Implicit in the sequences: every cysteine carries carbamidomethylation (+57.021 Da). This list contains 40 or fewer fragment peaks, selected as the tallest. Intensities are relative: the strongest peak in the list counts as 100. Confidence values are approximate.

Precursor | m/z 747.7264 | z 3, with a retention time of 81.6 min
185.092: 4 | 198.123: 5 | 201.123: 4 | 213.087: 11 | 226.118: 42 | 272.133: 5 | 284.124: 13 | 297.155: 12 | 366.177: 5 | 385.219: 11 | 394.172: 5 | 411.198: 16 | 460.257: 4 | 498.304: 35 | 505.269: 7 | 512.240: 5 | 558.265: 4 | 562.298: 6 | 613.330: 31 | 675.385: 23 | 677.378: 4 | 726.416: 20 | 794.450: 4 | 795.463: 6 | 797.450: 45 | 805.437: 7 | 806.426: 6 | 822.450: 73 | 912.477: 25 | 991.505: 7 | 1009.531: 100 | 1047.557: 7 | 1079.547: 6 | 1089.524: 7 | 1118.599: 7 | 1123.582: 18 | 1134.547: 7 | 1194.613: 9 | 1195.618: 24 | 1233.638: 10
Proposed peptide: KSFQALFPQANPDALDLLD[-18.0106]R
Assignment confidence: very likely, 85%
Other possibilities: something else [long shot, 15%]
Mods: dehydration on D19
Cleavages seen: 14 of 19
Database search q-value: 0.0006
Source protein: Mitogen-activated protein kinase (mak1, A0A8S8ZXR9)
Location: 274-293
Neutral mass: 2240.157 Da
Marked peaks:
185.092: 4 (internal PD-CO) | 198.123: 5 (b2-H2O) | 201.123: 4 (unassigned) | 213.087: 11 (internal PD) | 226.118: 42 (internal PQ) | 272.133: 5 (y2) | 284.124: 13 (internal PDA) | 297.155: 12 (internal PQA) | 366.177: 5 (unassigned) | 385.219: 11 (y3) | 394.172: 5 (unassigned) | 411.198: 16 (internal PQAN) | 460.257: 4 (b8²⁺) | 498.304: 35 (y4) | 505.269: 7 (y9²⁺) | 512.240: 5 (unassigned) | 558.265: 4 (unassigned) | 562.298: 6 (b5) | 613.330: 31 (y5) | 675.385: 23 (b6) | 677.378: 4 (unassigned) | 726.416: 20 (y6) | 794.450: 4 (unassigned) | 795.463: 6 (unassigned) | 797.450: 45 (y7) | 805.437: 7 (unassigned) | 806.426: 6 (unassigned) | 822.450: 73 (b7) | 912.477: 25 (y8) | 991.505: 7 (unassigned) | 1009.531: 100 (y9) | 1047.557: 7 (b9) | 1079.547: 6 (unassigned) | 1089.524: 7 (unassigned) | 1118.599: 7 (b10) | 1123.582: 18 (y10) | 1134.547: 7 (unassigned) | 1194.613: 9 (y11) | 1195.618: 24 (unassigned) | 1233.638: 10 (unassigned)

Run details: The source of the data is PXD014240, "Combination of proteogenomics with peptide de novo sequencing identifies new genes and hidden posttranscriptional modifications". This one is from Sordaria macrospora. Experimental condition: strain: R19027 (wild type); genotype: wild type; genome: PRJNA391581; material: mycelium; time: 7 days; medium: BMM liquid medium; method: trypsin digestion, pH 8. Protein digestion was performed with trypsin.